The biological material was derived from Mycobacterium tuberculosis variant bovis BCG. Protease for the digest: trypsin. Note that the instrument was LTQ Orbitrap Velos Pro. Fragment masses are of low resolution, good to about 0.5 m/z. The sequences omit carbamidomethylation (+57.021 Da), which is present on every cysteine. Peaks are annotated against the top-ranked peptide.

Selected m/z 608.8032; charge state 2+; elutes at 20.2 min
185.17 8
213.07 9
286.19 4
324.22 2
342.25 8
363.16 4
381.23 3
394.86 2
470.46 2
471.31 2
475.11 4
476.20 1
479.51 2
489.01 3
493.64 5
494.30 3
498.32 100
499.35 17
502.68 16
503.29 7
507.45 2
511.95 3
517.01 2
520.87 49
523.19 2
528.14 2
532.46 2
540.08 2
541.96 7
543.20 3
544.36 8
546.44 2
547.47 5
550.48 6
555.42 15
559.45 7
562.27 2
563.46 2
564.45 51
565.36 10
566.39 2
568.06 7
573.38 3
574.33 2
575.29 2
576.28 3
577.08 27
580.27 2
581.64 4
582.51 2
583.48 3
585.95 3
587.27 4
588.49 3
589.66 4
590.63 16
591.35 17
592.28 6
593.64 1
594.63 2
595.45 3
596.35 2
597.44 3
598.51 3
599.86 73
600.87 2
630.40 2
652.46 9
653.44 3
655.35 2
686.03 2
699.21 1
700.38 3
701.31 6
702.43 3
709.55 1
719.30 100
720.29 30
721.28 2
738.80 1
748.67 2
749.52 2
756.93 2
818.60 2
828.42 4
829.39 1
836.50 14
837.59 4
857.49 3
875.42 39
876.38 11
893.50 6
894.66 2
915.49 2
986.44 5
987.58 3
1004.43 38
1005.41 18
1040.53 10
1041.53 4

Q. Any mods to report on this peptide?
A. Yes, the following: oxidation on M10.

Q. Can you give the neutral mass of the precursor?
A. 1215.592 Da. Working: subtract the proton mass 1.00728 from the m/z, then multiply by 2.

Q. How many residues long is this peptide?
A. Number of residues: 12.

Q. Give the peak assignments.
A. a(2) = 185.17 | b(2) = 213.07 | b(3) = 342.25 | y(4)-H2O = 363.16 | y(4) = 381.23 | b(4) = 498.32 | b(4) 13C = 499.35 | y(10)(2+) = 502.68 | b(10)(2+) = 520.87 | b(11)-H2O(2+) = 555.42 | b(11)(2+) = 564.45 | b(5) = 595.45 | precursor-H2O(2+) = 599.86 | b(6) = 652.46 | b(6) 13C = 653.44 | y(8)-H2O = 701.31 | y(8)-H2O 13C = 702.43 | y(8) = 719.30 | y(8) 13C = 720.29 | b(7) = 749.52 | b(8) = 836.50 | b(8) 13C = 837.59 | y(9)-H2O = 857.49 | y(9) = 875.42 | y(9) 13C = 876.38 | b(9) = 893.50 | b(9) 13C = 894.66 | y(10)-H2O = 986.44 | y(10)-H2O 13C = 987.58 | y(10) = 1004.43 | y(10) 13C = 1005.41 | b(10) = 1040.53 | b(10) 13C = 1041.53

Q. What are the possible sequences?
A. VIERPGPSGM(+15.99)SA 99%

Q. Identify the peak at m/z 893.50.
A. At m/z 893.50: b(9), corresponding to the first 9 residues (VIERPGPSG), charge 1+.

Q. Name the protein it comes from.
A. Putative arylamide transporter (Rv2571c, P9WL89), residues 344 to 355.

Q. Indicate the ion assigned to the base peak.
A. Identity of m/z 498.32: b(4) - the first 4 residues (VIER), charge 1+.

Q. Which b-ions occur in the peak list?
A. b2, b3, b4, b5, b6, b7, b8, b9, b10 and b11.